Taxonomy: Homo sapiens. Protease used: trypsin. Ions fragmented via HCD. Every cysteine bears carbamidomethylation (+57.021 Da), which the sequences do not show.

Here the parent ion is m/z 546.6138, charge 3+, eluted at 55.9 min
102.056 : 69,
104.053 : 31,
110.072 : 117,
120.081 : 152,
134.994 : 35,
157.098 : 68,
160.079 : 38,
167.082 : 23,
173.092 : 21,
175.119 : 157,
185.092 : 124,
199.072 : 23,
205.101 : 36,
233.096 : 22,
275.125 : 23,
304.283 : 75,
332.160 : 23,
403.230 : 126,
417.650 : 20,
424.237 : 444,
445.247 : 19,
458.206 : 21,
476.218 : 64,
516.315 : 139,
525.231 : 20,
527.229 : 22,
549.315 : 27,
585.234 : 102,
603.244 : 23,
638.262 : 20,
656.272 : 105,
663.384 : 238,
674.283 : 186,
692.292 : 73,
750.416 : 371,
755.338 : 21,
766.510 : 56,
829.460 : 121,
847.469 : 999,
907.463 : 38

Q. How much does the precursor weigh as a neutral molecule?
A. 1636.820 Da. Working: subtract the proton mass 1.00728 from the m/z, then multiply by 3.

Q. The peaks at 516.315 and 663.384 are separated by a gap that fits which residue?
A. The separation is 147.069, consistent with phenylalanine (F) at residue mass 147.068.

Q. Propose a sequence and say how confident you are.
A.
  MTTAASEVPSFLVER (prob. 99%)

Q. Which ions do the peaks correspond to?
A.
175.119 y1
403.230 y3
516.315 y4
663.384 y5
750.416 y6
847.469 y7
424.237 y7²⁺
233.096 b2
476.218 b5
692.292 b7
829.460 y7-H2O
458.206 b5-H2O
674.283 b7-H2O
205.101 a2
157.098 internal PS-CO
167.082 internal PS-H2O
173.092 internal TA
185.092 internal PS
332.160 internal PSF
445.247 internal PSFL
102.056 imm E
104.053 imm M
120.081 imm F